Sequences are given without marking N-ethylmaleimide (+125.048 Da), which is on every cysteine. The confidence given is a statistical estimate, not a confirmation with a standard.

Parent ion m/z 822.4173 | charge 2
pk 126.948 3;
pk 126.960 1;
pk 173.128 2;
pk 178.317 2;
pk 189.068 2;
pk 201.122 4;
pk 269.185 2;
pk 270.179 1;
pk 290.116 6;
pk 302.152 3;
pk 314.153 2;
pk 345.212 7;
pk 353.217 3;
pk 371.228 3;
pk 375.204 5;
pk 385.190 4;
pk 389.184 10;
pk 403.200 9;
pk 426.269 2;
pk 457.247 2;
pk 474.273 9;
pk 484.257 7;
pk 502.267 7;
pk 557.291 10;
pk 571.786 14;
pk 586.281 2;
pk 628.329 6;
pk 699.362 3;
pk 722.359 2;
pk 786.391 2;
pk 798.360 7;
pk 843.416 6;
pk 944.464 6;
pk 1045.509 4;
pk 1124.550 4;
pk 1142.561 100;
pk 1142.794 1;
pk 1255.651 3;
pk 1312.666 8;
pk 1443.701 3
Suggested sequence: VTMGLPTTGSAAPDPTK
Conf.: 99%
Mods: none
Formula: C70H118N18O25S
Theoretical neutral mass: 1642.8236 Da
Precursor mass error: -2.2 ppm
Matched intensity: 87%
Backbone bonds with an ion: 12 of 16
Measured neutral mass: 1642.820 Da
Annotated peaks: a2 (173.128), int. MG (189.068), b2 (201.122), int. TMG (290.116), int. MGL (302.152), b3-H2O (314.153), y3 (345.212), y8-NH3++ (385.190), b4 (389.184), int. TMGL (403.200), a5 (474.273), b5-H2O (484.257), b5 (502.267), y5 (557.291), y12++ (571.786), y6 (628.329), y7 (699.362), y15++ (722.359), y8 (786.391), y9 (843.416), y10 (944.464), y11 (1045.509), y12-H2O (1124.550), y12 (1142.561), y13 (1255.651), y14 (1312.666), y15 (1443.701)

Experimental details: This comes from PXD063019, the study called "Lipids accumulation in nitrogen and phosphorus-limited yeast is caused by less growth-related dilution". The study covers Yarrowia lipolytica and Rhodotorula toruloides. Recorded for this sample: strain: IFO0880; material: cells; method: label-free data-dependent acquisition, Orbitrap Fusion Lumos. The digestion used trypsin. Fragmentation was carried out by HCD.